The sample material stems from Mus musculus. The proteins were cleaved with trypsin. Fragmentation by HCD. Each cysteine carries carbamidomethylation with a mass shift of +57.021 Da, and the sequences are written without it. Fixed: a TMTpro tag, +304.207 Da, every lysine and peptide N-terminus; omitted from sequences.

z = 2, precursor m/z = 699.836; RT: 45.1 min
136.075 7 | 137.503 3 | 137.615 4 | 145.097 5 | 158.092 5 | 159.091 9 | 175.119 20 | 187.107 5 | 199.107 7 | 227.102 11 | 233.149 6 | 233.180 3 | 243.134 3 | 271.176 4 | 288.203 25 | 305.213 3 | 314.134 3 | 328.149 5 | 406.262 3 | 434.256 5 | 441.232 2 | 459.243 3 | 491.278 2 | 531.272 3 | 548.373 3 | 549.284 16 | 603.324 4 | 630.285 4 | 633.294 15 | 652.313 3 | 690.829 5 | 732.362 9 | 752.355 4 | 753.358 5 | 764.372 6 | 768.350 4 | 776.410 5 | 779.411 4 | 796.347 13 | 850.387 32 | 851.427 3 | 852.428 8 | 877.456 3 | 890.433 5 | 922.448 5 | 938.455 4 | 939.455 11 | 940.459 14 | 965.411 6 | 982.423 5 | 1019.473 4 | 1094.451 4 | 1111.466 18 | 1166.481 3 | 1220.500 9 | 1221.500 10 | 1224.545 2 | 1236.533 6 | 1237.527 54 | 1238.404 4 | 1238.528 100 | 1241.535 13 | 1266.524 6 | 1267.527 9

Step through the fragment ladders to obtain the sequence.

Precursor: m/z 699.836; charge: 2+; neutral mass: 1397.657 Da.

For the y series, read from the C-terminus and start from water plus a proton (19.018):
y1 175.119: +156.101 = R
y2 288.203: +113.084 = L/I
y4 603.324: +315.121 = possibly E + W
y6 850.387: +247.063 = possibly C(+57.02) + S
y7 965.411: +115.024 = D
Difference between MH+ and the last y ion: 433.25 = E with the terminal +304.21

b ladder, starting at 1.007 for a proton, read from the N-terminus:
b1 434.256: +433.249 = E with the terminal +304.21
b2 549.284: +115.028 = D
b4 796.347: +247.063 = possibly C(+57.02) + S
b5 982.423: +186.076 = W
b6 1111.466: +129.043 = E
b7 1224.545: +113.079 = L/I
Step from the final b ion to the whole peptide (MH+ - H2O): 156.11 = R

That gives ED[247.063 Da]WELR; these steps do not settle the rest. I and L are not distinguished.

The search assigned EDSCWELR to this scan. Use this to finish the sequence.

The gap of 247.063 is SC[Carbamidomethyl], calculated 247.063.
Whole peptide: calculated 1397.657 Da, measured 1397.657.

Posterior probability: 0.99
Explained peaks:
158.092	y1-17
159.091	immonium W
175.119	y1
271.176	y2-17
288.203	y2
305.213	cleaved tag
406.262	a1
434.256	b1
531.272	b2-18
549.284	b2
603.324	y4
690.829	precursor-18^2+
768.350	a4
796.347	b4
850.387	y6
965.411	y7
982.423	b5
1111.466	b6
1224.545	b7